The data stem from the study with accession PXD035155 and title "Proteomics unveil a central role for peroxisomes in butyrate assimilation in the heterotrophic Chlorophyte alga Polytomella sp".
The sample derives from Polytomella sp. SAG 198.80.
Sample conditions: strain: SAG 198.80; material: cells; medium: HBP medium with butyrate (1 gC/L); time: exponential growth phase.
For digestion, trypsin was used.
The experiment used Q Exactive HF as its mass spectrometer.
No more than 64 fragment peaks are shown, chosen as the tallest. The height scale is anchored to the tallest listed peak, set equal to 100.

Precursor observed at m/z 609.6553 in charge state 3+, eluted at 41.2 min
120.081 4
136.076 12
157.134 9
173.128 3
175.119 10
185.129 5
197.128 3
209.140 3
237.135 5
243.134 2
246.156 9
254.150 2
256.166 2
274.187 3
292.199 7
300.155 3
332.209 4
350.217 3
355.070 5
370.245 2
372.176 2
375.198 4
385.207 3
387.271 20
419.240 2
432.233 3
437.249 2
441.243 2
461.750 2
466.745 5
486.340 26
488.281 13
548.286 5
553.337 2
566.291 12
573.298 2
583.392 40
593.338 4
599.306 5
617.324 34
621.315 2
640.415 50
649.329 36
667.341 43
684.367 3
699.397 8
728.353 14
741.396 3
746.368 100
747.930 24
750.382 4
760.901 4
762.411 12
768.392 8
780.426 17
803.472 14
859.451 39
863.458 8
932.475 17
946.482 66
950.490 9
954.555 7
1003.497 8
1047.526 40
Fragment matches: 175.119: y1+, 246.156: y2+, 375.198: y3+, 488.281: y4+, 617.324: y5+, 746.368: y6+, 859.451: y7+, 946.482: y8+, 1047.526: y9+, 237.135: b2+, 350.217: b3+, 437.249: b4+, 566.291: b5+, 667.341: b6+, 780.426: b7+, 441.243: b8++, 599.306: y5-H2O+, 728.353: y6-H2O+, 332.209: b3-H2O+, 419.240: b4-H2O+, 548.286: b5-H2O+, 649.329: b6-H2O+, 762.411: b7-H2O+, 863.458: b8-H2O+, 432.233: b8-H2O++, 950.490: b9-H2O+, 209.140: a2+, 243.134: int(IE), 372.176: int(IEE)
Likeliest peptide: HVLSETLTSIEELEAR
P(correct): 0.99
Precursor error: +1.0 ppm; Explained intensity: 61%; Bonds covered: 14 of 15; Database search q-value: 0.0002